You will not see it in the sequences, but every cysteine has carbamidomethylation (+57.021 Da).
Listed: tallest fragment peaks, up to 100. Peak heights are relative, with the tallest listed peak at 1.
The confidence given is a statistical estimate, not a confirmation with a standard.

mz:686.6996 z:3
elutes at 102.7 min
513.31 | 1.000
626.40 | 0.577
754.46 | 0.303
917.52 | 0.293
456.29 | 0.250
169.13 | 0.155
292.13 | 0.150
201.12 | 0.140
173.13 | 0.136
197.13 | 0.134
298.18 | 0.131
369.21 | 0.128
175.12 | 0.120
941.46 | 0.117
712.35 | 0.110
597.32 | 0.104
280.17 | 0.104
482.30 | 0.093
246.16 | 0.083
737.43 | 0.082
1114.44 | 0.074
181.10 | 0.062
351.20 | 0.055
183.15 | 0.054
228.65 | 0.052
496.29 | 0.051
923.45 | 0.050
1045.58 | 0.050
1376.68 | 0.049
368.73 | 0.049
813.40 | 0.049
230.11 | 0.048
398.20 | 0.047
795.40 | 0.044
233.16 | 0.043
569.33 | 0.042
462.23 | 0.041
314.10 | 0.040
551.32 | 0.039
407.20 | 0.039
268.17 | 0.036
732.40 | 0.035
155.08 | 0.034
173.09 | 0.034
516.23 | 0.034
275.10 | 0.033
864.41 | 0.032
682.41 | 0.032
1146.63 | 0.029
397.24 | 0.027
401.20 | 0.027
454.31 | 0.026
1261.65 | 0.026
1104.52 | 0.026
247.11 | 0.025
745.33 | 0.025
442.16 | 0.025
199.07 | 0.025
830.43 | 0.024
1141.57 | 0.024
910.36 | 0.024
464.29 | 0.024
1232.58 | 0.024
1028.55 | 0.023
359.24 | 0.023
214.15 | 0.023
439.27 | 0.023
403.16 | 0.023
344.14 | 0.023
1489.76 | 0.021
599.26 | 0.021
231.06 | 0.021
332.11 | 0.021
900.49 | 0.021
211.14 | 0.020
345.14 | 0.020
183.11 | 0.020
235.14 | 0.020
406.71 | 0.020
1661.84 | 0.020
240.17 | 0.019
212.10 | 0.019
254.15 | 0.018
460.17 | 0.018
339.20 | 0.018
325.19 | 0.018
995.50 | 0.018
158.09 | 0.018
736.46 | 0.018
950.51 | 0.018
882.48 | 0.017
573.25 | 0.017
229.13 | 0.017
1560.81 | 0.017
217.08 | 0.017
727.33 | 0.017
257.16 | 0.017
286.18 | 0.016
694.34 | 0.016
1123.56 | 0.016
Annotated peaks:
y1 +R: 175.12
y2 +A: 246.16
y3 +I: 359.24
y4 +P: 456.29
y4++: 228.65
y5 +G: 513.31
y5++: 257.16
y6 +I: 626.40
y7 +Q: 754.46
y8 +Y: 917.52
y9 +Q: 1045.58
y10 +T: 1146.63
y11 +D: 1261.65
y12 +D: 1376.68
y13 +L: 1489.76
y14 +A: 1560.81
y15 +T: 1661.84
b2 +VT: 201.12
b3 +P: 298.18
b4 +V: 397.24
b6 +TA: 569.33
b7 +L: 682.41
b11: 1141.57
y1-NH3: 158.09
y2-NH3: 229.13
y4-NH3: 439.27
y5-NH3: 496.29
y7-NH3: 737.43
y8-NH3: 900.49
y9-NH3: 1028.55
b2-H2O: 183.11
b3-H2O: 280.17
b6-H2O: 551.32
b10-H2O: 995.50
b11-H2O: 1123.56
a2: 173.13
int(GP): 155.08
int(PV-CO): 169.13
int(TA): 173.09
int(PI-CO): 183.15
int(PV): 197.13
int(DT-H2O): 199.07
int(PI): 211.14
int(TQ-H2O): 212.10
int(DT): 217.08
int(TQ): 230.11
int(DD): 231.06
int(IGP): 268.17
int(TAL): 286.18
int(QY): 292.13
int(DDT-H2O): 314.10
int(DDT): 332.11
int(GPIA): 339.20
int(LDD): 344.14
int(DTQ): 345.14
int(PVTA): 369.21
int(TALD): 401.20
int(DDTQ): 460.17
int(PVTAL): 482.30
int(PVTALD): 597.32
Possible sequences:
- VTPVTALDDTQYQIGPIAR (confidence 0.99)
Formula: C91H148N24O30 | Mass error: -1.1 ppm | Cleavages seen: 17 of 18 | Neutral mass: 2057.077 Da | Stretches of unproven order: V1-T2

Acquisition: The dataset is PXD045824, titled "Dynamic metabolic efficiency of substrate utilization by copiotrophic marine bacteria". Species listed for the study: Alteromonas macleodii and Ruegeria pomeroyi DSS-3. Sample details: strain: DSS-3; material: cells; medium: acetate. Digested with trypsin. Acquired on Orbitrap Fusion.